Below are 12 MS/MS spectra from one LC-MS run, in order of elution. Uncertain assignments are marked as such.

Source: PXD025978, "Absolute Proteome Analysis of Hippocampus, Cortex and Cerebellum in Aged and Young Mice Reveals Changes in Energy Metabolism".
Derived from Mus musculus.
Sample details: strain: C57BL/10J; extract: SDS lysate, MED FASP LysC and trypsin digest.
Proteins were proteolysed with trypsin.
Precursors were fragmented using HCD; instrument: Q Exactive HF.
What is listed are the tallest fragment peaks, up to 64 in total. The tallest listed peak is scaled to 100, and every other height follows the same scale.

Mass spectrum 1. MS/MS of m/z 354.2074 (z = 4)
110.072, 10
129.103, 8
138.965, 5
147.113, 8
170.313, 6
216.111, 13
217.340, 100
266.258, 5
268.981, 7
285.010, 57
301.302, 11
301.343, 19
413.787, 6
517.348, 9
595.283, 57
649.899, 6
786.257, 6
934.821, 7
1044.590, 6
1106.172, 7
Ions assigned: -
Proposed peptide: no confident match

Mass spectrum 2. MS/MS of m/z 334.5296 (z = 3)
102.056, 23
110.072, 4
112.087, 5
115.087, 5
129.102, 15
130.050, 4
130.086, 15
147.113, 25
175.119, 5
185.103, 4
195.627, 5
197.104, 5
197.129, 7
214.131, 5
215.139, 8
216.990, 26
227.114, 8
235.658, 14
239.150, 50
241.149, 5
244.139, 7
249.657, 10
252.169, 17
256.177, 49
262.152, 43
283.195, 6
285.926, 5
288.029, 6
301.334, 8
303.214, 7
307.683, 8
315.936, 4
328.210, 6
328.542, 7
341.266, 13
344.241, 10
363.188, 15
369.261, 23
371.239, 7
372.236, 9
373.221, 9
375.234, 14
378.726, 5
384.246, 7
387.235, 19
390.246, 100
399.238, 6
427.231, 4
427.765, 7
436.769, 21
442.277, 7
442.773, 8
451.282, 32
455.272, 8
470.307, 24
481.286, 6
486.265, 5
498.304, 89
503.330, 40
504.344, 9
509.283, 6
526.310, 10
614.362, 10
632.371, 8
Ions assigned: 175.119: y(1), 262.152: y(2), 375.234: y(3), 436.769: y(7)++, 399.238: b(3), 498.304: b(4), 249.657: b(4)++, 244.139: y(2)-H2O, 486.265: y(4)-H2O, 427.765: y(7)-H2O++, 102.056: a(1), 215.139: a(2), 371.239: a(3), 470.307: a(4), 369.261: int LRV, 112.087: R-NH3 immonium
Proposed peptide: ELRVELSR (0.85); or GRLQAITDK (0.10)
Another sequence also explains some of the peaks.
Species: Mus musculus

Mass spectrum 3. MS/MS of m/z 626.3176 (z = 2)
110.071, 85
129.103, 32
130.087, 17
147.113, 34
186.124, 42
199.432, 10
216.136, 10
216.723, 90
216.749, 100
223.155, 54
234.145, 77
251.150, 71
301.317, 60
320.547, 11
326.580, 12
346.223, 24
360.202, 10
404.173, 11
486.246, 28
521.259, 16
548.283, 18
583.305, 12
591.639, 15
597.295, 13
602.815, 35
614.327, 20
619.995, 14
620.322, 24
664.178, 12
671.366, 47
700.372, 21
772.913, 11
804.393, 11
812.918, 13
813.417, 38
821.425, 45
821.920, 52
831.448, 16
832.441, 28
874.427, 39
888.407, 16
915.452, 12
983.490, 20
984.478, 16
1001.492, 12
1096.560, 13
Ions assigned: -
Proposed peptide: no peptide assigned

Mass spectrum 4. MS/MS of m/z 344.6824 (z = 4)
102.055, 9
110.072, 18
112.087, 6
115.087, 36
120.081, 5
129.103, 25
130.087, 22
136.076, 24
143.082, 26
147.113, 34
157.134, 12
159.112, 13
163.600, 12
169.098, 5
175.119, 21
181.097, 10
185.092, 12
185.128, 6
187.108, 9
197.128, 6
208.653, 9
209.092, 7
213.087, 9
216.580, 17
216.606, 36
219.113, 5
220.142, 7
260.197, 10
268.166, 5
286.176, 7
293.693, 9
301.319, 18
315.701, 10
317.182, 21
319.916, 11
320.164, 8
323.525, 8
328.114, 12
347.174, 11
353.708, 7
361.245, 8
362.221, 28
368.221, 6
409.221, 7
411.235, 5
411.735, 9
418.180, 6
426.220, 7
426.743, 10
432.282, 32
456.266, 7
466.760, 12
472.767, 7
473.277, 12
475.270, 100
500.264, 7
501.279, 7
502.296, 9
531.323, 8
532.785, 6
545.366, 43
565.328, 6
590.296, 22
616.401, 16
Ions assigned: 175.119: y(1), 293.693: y(5)++, 362.221: y(6)++, 426.743: y(7)++, 475.270: y(8)++, 317.182: y(8)+++, 532.785: y(9)++, 590.296: y(10)++, 426.220: y(11)+++, 319.916: y(11)++++, 197.128: b(2), 456.266: y(4)-NH3, 353.708: y(6)-NH3++, 466.760: y(8)-NH3++, 328.114: int PDD, 102.055: E immonium, 110.072: H immonium, 112.087: R-NH3 immonium, 320.164: y(11)++++ isotope
Proposed peptide: VPDDPEHLAARR (0.99)
Species: Mus musculus

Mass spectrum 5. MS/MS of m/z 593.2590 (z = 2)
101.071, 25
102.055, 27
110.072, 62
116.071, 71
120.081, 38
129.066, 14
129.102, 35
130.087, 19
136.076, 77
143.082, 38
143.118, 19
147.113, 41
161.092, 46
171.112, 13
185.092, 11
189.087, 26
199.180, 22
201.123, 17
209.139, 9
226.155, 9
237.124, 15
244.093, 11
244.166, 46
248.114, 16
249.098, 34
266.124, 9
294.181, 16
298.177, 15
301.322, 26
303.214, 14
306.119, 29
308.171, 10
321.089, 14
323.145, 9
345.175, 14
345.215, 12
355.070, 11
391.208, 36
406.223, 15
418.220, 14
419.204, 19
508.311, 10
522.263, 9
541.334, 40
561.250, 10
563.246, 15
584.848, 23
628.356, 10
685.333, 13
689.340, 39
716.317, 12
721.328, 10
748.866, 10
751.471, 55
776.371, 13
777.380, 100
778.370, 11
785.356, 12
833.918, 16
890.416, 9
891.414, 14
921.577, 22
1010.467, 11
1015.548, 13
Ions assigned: -
Proposed peptide: no peptide assigned
A peptide near this m/z would explain some peaks: QHGIPIPVTPK [z=2] - 147.113: y(1), 244.166: y(2), 266.124: b(2), 323.145: b(3), 345.215: y(3), 541.334: y(5), 751.471: y(7), 921.577: y(9)

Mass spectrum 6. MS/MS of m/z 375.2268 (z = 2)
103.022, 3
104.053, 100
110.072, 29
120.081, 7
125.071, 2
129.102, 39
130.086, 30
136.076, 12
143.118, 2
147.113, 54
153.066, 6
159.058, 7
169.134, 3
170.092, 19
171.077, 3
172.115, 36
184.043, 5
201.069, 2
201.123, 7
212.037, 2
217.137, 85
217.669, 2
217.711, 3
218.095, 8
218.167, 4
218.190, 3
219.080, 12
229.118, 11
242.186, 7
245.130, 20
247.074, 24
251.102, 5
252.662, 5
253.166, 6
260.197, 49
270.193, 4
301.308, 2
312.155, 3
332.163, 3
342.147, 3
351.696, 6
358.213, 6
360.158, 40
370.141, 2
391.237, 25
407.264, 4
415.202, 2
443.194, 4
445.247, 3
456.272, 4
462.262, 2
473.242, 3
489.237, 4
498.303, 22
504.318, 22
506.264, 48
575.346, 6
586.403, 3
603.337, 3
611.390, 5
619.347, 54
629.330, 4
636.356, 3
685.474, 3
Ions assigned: -
Proposed peptide: unidentified

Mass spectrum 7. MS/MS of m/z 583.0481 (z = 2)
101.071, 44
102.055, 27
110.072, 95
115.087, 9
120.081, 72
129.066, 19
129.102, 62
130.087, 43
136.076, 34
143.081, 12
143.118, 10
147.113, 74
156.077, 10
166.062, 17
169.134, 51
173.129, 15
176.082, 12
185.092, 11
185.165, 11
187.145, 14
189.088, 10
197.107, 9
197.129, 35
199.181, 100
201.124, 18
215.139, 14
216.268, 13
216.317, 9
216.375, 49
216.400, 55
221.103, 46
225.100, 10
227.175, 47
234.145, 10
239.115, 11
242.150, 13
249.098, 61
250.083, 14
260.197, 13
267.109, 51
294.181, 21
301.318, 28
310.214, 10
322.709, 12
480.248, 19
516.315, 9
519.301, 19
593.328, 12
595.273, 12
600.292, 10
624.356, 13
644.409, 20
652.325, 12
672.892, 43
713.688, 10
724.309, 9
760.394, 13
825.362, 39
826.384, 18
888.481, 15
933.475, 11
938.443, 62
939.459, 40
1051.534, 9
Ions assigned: -
Proposed peptide: none found

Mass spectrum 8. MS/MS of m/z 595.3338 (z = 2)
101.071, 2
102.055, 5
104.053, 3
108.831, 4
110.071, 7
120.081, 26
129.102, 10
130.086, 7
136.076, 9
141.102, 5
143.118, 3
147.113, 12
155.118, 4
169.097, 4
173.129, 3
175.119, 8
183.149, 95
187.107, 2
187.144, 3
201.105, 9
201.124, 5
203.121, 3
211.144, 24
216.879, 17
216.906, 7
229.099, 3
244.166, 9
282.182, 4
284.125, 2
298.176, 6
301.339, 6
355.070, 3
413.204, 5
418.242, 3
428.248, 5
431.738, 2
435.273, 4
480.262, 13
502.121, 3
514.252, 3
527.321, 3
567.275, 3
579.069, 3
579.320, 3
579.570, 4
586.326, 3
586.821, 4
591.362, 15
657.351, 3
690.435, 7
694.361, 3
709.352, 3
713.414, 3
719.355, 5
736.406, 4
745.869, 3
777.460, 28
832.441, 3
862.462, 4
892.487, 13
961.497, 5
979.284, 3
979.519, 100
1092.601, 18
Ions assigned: -
Proposed peptide: no confident match

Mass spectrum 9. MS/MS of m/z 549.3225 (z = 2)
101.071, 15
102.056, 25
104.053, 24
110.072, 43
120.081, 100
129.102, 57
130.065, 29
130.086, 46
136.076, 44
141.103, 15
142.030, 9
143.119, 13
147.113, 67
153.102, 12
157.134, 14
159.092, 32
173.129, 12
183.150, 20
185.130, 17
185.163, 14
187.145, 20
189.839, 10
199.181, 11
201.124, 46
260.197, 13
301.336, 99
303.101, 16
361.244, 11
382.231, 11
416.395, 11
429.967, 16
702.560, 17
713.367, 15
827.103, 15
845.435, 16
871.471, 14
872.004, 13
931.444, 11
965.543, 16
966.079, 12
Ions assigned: -
Proposed peptide: no confident match

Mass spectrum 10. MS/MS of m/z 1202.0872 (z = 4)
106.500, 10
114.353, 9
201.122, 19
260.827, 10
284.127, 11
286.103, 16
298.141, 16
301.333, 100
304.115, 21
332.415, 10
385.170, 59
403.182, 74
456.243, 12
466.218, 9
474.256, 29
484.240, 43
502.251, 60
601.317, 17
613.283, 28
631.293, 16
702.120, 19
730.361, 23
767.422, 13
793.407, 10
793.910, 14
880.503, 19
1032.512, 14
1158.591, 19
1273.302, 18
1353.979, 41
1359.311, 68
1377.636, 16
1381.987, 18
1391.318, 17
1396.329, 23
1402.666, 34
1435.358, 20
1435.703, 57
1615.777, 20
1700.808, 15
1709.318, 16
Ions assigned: -
Proposed peptide: unknown

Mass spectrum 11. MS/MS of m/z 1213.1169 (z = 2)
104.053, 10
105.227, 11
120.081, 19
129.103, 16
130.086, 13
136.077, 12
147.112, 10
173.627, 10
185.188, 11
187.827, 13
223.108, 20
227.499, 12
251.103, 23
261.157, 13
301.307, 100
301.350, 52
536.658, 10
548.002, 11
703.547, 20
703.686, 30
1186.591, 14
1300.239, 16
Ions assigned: -
Proposed peptide: unassigned

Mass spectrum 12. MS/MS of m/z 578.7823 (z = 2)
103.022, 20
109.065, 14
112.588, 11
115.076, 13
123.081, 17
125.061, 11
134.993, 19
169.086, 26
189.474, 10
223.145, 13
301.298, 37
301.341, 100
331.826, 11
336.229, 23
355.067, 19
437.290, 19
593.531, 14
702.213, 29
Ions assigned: -
Proposed peptide: none found